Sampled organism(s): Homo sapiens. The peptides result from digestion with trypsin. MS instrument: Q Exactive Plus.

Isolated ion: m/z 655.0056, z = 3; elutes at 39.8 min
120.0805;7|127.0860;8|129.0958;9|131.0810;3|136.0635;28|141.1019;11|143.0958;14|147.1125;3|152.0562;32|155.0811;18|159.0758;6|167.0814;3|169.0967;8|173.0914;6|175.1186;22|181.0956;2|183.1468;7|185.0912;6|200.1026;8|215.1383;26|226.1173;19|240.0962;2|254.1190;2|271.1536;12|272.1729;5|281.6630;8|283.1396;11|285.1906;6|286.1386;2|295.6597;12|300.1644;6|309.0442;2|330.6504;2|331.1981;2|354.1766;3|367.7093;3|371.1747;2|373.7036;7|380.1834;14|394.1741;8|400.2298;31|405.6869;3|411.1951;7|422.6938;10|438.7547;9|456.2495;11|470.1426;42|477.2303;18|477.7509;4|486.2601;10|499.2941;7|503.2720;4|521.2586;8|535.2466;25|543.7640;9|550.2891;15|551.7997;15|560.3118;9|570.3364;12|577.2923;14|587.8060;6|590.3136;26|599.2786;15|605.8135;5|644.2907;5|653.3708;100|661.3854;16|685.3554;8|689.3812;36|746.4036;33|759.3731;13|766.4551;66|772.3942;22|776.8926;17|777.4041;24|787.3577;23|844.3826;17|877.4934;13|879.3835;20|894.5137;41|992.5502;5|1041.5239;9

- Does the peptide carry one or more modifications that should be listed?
  Yes: phosphorylation on S4.

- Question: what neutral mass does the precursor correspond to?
  By the relation M = (m/z − 1.00728) × 3, M is 1961.995 Da.

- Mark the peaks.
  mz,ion
215.1383,y2 +PV
653.3708,y7
766.4551,y8 +L
894.5137,y9 +Q
560.3118,y11^2 +PQ
271.1536,b2 +NR
787.3577,b6
844.3826,b7 +G
422.6938,b7^2
535.2466,b9^2 +PQ
599.2786,b10^2 +Q
877.4934,y9-NH3
503.2720,y10-NH3^2
551.7997,y11-NH3^2
477.2303,b4-H3PO4
590.3136,b5-H3PO4
295.6597,b5-H3PO4^2
689.3812,b6-H3PO4
746.4036,b7-H3PO4
373.7036,b7-H3PO4^2
486.2601,b9-H3PO4^2
550.2891,b10-H3PO4^2
127.0860,int(GP-CO)
141.1019,int(PA-CO)
155.0811,int(GP)
169.0967,int(PA)
226.1173,int(PQ)
283.1396,int(GPQ)
354.1766,int(PQQ)
411.1951,int(GPQQ)

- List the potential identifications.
  NRHS[Phospho]LVGPQQLGGRPAPV 99%

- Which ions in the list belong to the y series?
  y2, y7, y8, y9 and y11.

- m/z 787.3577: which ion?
  The signal at m/z 787.3577 corresponds to b6, namely the first 6 residues (NRHSLV), charge 1+.

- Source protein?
  SH3KBP1-binding protein 1 (SHKBP1, Q8TBC3), residues 141 to 158.

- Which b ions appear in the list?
  b2, b6, b7, b9 and b10.